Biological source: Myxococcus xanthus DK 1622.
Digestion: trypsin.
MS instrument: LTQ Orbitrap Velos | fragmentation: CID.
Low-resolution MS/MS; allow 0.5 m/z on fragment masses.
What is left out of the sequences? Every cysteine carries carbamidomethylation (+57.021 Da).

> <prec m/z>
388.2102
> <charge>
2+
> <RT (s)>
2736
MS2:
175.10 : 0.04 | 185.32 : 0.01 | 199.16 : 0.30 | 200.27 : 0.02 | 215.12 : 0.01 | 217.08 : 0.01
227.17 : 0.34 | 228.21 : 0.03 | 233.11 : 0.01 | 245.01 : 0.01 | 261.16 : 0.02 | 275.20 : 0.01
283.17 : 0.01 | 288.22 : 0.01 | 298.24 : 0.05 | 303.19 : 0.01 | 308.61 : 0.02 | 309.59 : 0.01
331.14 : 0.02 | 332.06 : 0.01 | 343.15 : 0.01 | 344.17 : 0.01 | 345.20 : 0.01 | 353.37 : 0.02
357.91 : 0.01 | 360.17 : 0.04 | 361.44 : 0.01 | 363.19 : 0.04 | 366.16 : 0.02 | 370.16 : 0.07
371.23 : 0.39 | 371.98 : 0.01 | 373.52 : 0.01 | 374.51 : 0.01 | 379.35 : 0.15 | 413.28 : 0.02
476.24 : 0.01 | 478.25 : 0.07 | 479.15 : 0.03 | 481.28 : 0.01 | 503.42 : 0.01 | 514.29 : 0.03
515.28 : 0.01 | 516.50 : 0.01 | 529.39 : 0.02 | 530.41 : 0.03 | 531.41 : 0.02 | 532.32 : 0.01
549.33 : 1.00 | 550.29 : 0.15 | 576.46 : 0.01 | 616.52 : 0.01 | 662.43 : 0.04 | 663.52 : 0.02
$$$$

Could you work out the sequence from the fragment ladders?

The uncharged mass of the precursor at m/z 388.2102 (2+) is 774.406 Da.

In the y series, reading runs from the C-terminus and begins at water plus a proton (19.018):
y1 175.10: +156.08 = R
y3 363.19: +188.09 = perhaps G + M, or S + T (order unknown)
y4 478.25: +115.06 = D
y5 549.33: +71.08 = A
y6 662.43: +113.10 = L/I
Delta (MH+ - last y): 112.98 = L/I

b series, N-terminal residue first, counted from a proton (1.007):
b2 227.17: +226.16 = perhaps E + P, or L/I + L/I (order unknown)
b3 298.24: +71.07 = A

From these steps alone: LLAD[gap 188.09]R. I and L are not distinguished.

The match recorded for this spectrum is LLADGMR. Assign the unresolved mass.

Gap 188.09 -> GM (188.062)
Total: 774.406 Da calculated, 774.406 Da from the precursor.

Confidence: high, 99%
Annotation: y_1 at 175.10, y_3 at 363.19, y_4 at 478.25, y_5 at 549.33, y_6 at 662.43, b_2 at 227.17, b_3 at 298.24, a_2 at 199.16, p-H2O²⁺ at 379.35, y_4 isotope at 479.15, y_5 isotope at 550.29, y_6 isotope at 663.52